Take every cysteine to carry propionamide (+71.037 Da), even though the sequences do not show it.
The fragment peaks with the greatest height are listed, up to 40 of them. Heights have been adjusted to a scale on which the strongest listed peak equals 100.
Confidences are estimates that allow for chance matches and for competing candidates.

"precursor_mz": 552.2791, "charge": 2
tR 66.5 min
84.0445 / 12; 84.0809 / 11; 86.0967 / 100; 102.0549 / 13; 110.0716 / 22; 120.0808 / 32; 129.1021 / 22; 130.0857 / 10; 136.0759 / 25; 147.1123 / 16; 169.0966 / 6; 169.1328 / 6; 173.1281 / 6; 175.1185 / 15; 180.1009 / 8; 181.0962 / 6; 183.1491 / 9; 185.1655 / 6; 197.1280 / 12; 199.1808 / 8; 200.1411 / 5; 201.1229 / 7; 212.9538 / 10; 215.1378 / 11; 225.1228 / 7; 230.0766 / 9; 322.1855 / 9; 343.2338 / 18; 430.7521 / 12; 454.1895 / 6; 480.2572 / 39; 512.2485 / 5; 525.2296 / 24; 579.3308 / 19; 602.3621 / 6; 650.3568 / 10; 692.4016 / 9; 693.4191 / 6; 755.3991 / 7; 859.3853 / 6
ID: [-17.0265]-QLDNAVSAFR (firm)
Modifications: cyclisation to pyroglutamate on the N-terminus
Calculated monoisotopic mass: 1102.5407 Da
Precursor mass error: +2.6 ppm
Backbone bonds with an ion: 6 of 9
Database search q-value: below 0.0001
Protein match: Trafficking protein particle complex subunit 8 (TRAPPC8, A0A3Q1N5L8)
Position in protein: 616-625
Taxon: Bos taurus
Measured neutral mass: 1102.544 Da
Annotation:
84.0445 / 12 = a1; 84.0809 / 11 = none; 86.0967 / 100 = imm. L/I; 102.0549 / 13 = none; 110.0716 / 22 = none; 120.0808 / 32 = imm. F; 129.1021 / 22 = none; 130.0857 / 10 = none; 136.0759 / 25 = none; 147.1123 / 16 = none; 169.0966 / 6 = none; 169.1328 / 6 = none; 173.1281 / 6 = none; 175.1185 / 15 = y1; 180.1009 / 8 = none; 181.0962 / 6 = none; 183.1491 / 9 = none; 185.1655 / 6 = none; 197.1280 / 12 = a2; 199.1808 / 8 = none; 200.1411 / 5 = none; 201.1229 / 7 = none; 212.9538 / 10 = none; 215.1378 / 11 = none; 225.1228 / 7 = b2; 230.0766 / 9 = internal DN; 322.1855 / 9 = y2; 343.2338 / 18 = none; 430.7521 / 12 = none; 454.1895 / 6 = b4; 480.2572 / 39 = y4; 512.2485 / 5 = none; 525.2296 / 24 = b5; 579.3308 / 19 = y5; 602.3621 / 6 = none; 650.3568 / 10 = y6; 692.4016 / 9 = none; 693.4191 / 6 = none; 755.3991 / 7 = none; 859.3853 / 6 = none

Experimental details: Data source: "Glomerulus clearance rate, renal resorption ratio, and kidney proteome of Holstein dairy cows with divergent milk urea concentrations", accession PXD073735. The sample material stems from Bos taurus. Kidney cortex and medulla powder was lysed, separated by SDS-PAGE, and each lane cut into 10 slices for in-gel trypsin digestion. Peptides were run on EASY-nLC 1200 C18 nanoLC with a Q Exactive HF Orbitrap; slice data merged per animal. Sample conditions: strain: German Holstein; material: kidney cortex and medulla; medium: total mixed ration, 15% crude protein. Digestion: trypsin. Instrument of acquisition: Q Exactive HF.